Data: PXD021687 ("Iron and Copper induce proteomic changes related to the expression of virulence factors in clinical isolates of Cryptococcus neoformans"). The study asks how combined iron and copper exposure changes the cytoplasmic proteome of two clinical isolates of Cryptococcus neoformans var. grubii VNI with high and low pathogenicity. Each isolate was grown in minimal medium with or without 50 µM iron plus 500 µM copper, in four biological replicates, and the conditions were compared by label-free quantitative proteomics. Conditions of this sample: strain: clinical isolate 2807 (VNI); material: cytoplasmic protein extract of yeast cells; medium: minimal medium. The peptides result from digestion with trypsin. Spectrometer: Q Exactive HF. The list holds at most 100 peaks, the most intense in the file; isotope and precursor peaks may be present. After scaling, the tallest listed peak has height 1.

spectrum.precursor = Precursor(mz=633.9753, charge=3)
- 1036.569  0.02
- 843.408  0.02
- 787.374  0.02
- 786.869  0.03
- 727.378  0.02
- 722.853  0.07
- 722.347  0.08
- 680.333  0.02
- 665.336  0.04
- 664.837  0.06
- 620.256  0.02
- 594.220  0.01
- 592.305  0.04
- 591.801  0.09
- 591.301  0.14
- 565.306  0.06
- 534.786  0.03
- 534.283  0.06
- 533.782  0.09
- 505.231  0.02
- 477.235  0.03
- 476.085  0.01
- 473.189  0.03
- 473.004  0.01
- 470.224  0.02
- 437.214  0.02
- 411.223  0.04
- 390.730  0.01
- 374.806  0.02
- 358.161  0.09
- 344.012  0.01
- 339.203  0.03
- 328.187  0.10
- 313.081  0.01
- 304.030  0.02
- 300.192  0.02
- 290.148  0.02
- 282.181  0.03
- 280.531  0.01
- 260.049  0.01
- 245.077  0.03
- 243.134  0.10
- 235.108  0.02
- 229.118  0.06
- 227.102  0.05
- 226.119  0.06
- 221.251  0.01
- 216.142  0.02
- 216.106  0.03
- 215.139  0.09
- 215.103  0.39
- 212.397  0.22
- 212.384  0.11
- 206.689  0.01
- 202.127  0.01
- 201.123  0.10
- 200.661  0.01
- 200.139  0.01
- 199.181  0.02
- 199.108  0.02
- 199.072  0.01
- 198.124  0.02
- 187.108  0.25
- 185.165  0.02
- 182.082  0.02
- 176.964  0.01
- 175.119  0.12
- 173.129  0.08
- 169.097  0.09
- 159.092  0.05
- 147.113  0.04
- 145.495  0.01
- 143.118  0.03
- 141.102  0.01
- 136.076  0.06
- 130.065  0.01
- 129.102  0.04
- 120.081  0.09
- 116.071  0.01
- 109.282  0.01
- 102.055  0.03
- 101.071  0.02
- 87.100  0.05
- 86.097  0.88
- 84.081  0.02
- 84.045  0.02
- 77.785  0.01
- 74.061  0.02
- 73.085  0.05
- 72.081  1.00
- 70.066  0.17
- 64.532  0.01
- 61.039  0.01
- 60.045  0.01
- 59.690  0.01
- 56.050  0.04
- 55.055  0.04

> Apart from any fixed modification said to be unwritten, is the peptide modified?
No, none to report.

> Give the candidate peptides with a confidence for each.
* VDLEDFPQLYDKFDR (confidence 99%)

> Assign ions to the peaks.
70.07 imm(P); 72.08 imm(V); 73.09 imm(V) isotope; 84.05 imm(E-H2O); 84.08 imm(K-NH3); 86.10 imm(L/I); 87.10 imm(L/I) isotope; 101.07 imm(Q); 102.06 imm(E); 120.08 imm(F); 136.08 imm(Y); 175.12 y1; 187.11 a2; 198.12 int. PQ-CO; 201.12 int. DL-CO; 202.13 int. DL-CO isotope; 215.10 b2; 215.14 int. LE-CO; 216.11 b2 isotope; 216.14 int. LE-CO isotope; 226.12 int. PQ; 229.12 int. DL; 243.13 int. LE; 245.08 int. ED; 290.15 y2; 300.19 a3; 328.19 b3; 339.20 int. PQL; 358.16 int. DLE; 437.21 y3; 473.19 int. DLED; 505.23 int. LEDF; 565.31 y4; 591.30 y9++; 591.80 y9++ isotope; 592.31 y9++ 2nd isotope; 664.84 y10++; 665.34 y10++ isotope; 680.33 y5; 722.35 y11++; 722.85 y11++ isotope; 786.87 y12++; 787.37 y12++ isotope; 843.41 y6

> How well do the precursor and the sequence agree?
The m/z calculates to 633.9756, so the error is -0.5 ppm.

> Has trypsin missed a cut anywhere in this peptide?
The peptide has 1, after K12.